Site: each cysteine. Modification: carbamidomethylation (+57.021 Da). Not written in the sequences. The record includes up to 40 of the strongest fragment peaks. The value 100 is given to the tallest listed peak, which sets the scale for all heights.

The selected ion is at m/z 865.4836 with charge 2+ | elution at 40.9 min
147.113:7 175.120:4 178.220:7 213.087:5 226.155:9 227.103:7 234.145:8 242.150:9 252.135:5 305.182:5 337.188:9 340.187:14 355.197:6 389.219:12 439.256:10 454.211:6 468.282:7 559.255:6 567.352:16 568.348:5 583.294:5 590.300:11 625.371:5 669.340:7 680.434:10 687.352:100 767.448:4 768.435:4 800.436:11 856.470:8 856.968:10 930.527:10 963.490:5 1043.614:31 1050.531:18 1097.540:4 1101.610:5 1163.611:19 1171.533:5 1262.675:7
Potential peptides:
* KPELVISYLPPGMASK (99%)
Modifications: none
Calculated mass: 1728.9484 Da
Precursor mass error: +2.4 ppm
Matched intensity: 82%
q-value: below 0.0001
From protein: General transcription factor II-I (GTF2I, P78347)
Protein positions: 645-660
Peaks accounted for: 147.113 (y1); 234.145 (y2); 305.182 (y3); 590.300 (y6); 687.352 (y7); 800.436 (y8); 963.490 (y9); 1050.531 (y10); 1163.611 (y11); 1262.675 (y12); 226.155 (b2); 355.197 (b3); 468.282 (b4); 567.352 (b5); 680.434 (b6); 930.527 (b8); 1043.614 (b9); 669.340 (y7-18); 337.188 (b3-18); 856.470 (p-18^2); 856.968 (p-17^2); 227.103 (internal-PE); 252.135 (internal-PPG); 340.187 (internal-PEL); 439.256 (internal-PELV); 454.211 (internal-PPGMA)

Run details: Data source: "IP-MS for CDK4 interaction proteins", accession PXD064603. The sample under study is from Homo sapiens. Conditions of this sample: strain: HEK-293T; material: cells; genotype: Flag empty vector; treatment: anti-Flag immunoprecipitation; time: 48 h after transfection; extract: Flag M2-agarose pull-down, SDS-PAGE. Proteolytic enzyme: trypsin. Data were collected with HCD fragmentation on Orbitrap Fusion Lumos.